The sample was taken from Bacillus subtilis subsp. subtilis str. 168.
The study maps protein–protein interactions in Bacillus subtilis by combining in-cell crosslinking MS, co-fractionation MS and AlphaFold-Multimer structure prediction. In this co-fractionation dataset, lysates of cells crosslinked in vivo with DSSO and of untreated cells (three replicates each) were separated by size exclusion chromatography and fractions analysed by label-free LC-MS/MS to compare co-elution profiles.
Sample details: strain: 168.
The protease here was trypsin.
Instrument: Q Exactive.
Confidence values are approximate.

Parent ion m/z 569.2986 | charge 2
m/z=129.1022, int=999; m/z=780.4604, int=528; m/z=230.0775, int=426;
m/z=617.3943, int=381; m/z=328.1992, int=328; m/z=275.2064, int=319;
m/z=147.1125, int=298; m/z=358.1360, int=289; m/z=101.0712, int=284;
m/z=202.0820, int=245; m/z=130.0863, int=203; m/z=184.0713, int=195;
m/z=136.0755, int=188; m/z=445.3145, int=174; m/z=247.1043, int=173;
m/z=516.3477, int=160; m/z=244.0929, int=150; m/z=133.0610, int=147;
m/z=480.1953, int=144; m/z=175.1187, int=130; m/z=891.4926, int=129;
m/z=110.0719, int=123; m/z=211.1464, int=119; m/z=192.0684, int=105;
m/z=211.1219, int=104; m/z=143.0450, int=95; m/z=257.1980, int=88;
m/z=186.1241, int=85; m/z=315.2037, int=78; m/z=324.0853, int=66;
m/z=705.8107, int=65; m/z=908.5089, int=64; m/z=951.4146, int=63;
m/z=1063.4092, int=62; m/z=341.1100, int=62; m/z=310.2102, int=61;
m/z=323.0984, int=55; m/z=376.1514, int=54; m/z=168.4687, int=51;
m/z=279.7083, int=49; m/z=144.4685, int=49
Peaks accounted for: 147.11 is y1; 275.21 is y2; 445.31 is y4; 516.35 is y5; 617.39 is y6; 780.46 is y7; 908.51 is y8; 230.08 is b2; 358.14 is b3; 129.10 is y1-H2O; 130.09 is y1-NH3; 257.20 is y2-H2O; 891.49 is y8-NH3; 341.11 is b3-NH3; 202.08 is a2; 244.09 is internal DQ; 101.07 is Imm-Q; 136.08 is Imm-Y
ID: NDQYTAGIKK (99%)
Monoisotopic mass: 1136.5826 Da | Precursor mass error: +0.1 ppm | Backbone bonds with an ion: 7 of 9 | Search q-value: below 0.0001 | From protein: Uncharacterized UDP-glucosyltransferase YdhE (ydhE, O05496) | Residues whose order the peaks leave open: N1-D2, G7-I8